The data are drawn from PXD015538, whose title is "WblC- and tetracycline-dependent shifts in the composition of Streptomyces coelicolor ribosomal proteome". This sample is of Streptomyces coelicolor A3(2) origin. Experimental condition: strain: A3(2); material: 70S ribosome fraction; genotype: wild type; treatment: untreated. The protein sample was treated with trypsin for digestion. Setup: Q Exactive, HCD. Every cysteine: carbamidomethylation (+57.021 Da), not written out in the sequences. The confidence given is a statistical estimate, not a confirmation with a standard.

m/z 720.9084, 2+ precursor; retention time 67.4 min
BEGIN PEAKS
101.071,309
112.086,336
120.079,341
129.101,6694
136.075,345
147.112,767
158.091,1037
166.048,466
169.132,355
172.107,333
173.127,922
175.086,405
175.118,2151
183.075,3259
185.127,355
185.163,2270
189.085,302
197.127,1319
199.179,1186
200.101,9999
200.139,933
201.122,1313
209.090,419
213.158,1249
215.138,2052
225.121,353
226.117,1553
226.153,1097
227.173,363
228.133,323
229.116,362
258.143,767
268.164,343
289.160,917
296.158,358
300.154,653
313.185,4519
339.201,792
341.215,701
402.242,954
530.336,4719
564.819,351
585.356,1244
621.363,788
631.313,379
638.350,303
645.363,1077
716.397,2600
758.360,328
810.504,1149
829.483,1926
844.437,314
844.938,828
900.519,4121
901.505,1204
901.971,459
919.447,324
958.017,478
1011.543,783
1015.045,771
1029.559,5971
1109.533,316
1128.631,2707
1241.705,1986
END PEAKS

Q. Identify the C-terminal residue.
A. Arginine, symbol R.

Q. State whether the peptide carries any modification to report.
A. Modifications to report: none.

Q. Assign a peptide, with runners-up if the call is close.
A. AQLVEAIADKLGGR
Reliability: 0.99

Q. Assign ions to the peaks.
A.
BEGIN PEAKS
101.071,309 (immonium Q)
112.086,336 (immonium R-NH3)
120.079,341 (unknown)
129.101,6694 (unknown)
136.075,345 (unknown)
147.112,767 (unknown)
158.091,1037 (y(1)-NH3)
166.048,466 (unknown)
169.132,355 (unknown)
172.107,333 (a(2))
173.127,922 (unknown)
175.086,405 (unknown)
175.118,2151 (y(1))
183.075,3259 (b(2)-NH3)
185.127,355 (int AI)
185.163,2270 (int LV-CO)
189.085,302 (unknown)
197.127,1319 (unknown)
199.179,1186 (unknown)
200.101,9999 (b(2))
200.139,933 (unknown)
201.122,1313 (int VE-CO)
209.090,419 (unknown)
213.158,1249 (int LV)
215.138,2052 (unknown)
225.121,353 (unknown)
226.117,1553 (unknown)
226.153,1097 (unknown)
227.173,363 (unknown)
228.133,323 (int LGG)
229.116,362 (int VE)
258.143,767 (unknown)
268.164,343 (unknown)
289.160,917 (y(3))
296.158,358 (b(3)-NH3)
300.154,653 (int VEA)
313.185,4519 (b(3))
339.201,792 (unknown)
341.215,701 (int QLV)
402.242,954 (y(4))
530.336,4719 (y(5))
564.819,351 (y(11)++)
585.356,1244 (unknown)
621.363,788 (y(12)++)
631.313,379 (unknown)
638.350,303 (unknown)
645.363,1077 (y(6))
716.397,2600 (y(7))
758.360,328 (unknown)
810.504,1149 (unknown)
829.483,1926 (y(8))
844.437,314 (unknown)
844.938,828 (unknown)
900.519,4121 (y(9))
901.505,1204 (unknown)
901.971,459 (unknown)
919.447,324 (unknown)
958.017,478 (unknown)
1011.543,783 (y(10)-H2O)
1015.045,771 (unknown)
1029.559,5971 (y(10))
1109.533,316 (unknown)
1128.631,2707 (y(11))
1241.705,1986 (y(12))
END PEAKS

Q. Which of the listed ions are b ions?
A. b2 and b3.